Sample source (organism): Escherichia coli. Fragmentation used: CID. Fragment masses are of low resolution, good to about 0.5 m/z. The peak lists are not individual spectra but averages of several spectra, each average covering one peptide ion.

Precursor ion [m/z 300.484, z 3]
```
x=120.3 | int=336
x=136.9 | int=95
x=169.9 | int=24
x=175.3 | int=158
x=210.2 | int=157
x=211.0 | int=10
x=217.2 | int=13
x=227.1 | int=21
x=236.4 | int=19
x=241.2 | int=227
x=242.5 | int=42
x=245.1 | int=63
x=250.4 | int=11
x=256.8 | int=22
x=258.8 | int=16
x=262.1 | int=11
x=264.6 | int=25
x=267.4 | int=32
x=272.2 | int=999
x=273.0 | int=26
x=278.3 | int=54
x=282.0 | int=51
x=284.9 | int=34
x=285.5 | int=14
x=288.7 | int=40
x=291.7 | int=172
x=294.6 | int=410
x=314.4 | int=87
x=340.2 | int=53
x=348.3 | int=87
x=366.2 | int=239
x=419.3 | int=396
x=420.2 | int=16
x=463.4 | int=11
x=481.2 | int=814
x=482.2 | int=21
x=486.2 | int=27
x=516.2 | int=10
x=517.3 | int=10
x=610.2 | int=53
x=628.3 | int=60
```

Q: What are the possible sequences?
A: HEVDFPR
ID confidence: almost certain
Other possibilities: none close

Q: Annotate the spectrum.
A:
272.2 → y2+
481.2 → b4+
294.6 → precursor-H2O+++
419.3 → y3+
120.3 → immonium F
366.2 → b3+
241.2 → b4++
175.3 → y1+
210.2 → y3++
136.9 → y2++
628.3 → b5+
482.2 → b4+ isotope
420.2 → y3+ isotope

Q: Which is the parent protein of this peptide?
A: L-serine dehydratase 1 (sdaA, P16095), residues 103 to 109.

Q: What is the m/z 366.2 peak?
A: It is b3+ at m/z 366.2: the first 3 residues (HEV), charge 1+.

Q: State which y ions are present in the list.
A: y1, y2 and y3.

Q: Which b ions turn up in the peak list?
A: b3, b4 and b5.